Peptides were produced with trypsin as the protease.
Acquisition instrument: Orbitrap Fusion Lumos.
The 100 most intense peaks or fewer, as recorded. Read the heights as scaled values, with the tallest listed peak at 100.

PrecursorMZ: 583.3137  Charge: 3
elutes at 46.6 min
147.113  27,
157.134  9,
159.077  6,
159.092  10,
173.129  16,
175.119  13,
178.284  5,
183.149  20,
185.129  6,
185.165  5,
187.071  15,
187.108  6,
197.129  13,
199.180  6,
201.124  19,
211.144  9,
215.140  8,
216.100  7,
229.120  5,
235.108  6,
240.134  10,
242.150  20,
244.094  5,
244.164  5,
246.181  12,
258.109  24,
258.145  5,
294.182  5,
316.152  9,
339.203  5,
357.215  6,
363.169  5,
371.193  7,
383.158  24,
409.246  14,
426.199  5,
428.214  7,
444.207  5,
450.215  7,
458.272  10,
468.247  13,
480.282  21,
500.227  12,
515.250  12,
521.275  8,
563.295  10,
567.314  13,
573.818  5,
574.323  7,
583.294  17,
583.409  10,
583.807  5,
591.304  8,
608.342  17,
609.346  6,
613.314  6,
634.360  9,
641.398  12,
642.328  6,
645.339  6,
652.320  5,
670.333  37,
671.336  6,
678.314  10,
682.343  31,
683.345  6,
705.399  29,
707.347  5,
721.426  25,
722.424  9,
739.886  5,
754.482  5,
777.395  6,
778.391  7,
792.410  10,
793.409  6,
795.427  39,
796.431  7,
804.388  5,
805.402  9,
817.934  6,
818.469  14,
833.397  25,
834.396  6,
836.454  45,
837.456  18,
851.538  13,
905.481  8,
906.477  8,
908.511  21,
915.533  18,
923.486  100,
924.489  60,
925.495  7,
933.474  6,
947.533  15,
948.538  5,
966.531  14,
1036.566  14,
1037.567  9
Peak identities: y(1) +K 147.113; y(6) 705.399; y(8) +PI 915.533; y(8) 2+ 458.272; b(4) 500.227; b(5) +I 613.314; b(6) +G 670.333; b(7) +Y 833.397; y(2)-NH3 258.145; y(3)-NH3 357.215; b(6)-H2O 652.320; b(14)-H2O 2+ 792.410; a(7) 805.402; b(6) isotope 671.336; b(7) isotope 834.396
Proposed peptides:
1. HSQFIGYPISLMVQK, probability 0.99
Formula: C81H126N20O21S; Calculated mass: 1746.9127 Da; Matched intensity: 17%; Bonds covered: 6 of 14; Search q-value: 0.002; Precursor neutral mass: 1746.919 Da; Order not fixed by the main ion series: H1-F4, P8-I9, S10-Q14